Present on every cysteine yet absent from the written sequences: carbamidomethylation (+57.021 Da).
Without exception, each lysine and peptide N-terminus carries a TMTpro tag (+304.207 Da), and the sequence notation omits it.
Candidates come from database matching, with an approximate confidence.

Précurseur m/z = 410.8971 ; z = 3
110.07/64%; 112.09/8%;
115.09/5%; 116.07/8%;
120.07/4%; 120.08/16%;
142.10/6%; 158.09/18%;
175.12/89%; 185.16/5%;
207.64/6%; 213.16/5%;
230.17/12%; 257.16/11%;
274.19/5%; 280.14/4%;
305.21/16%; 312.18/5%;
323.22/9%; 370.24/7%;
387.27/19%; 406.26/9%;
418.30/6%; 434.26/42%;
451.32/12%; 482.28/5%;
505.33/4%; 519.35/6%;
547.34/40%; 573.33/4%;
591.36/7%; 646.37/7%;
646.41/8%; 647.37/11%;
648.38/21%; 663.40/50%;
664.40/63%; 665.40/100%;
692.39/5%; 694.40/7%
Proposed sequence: LSEDGLHR 0.98
Mods: only the fixed ones | Elemental formula: C46[13C]7H88N14[15N]2O17 | Calculated mass: 1229.6689 Da | Error: +0.5 ppm | Protein's organism: Homo sapiens | Measured neutral mass: 1229.669 Da
Fragment matches: y_1 175.12, immonium H 110.07, y_1-17 158.09, intact tag 305.21, immonium R-17 112.09, b_1 418.30, y_4 482.28, y_2 312.18, b_2 505.33

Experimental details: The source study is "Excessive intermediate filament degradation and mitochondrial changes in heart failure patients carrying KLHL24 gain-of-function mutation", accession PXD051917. Origin (species): Homo sapiens. The protease used was trypsin. Mass spectrometer: Orbitrap Exploris 480. Fragmentation method: HCD.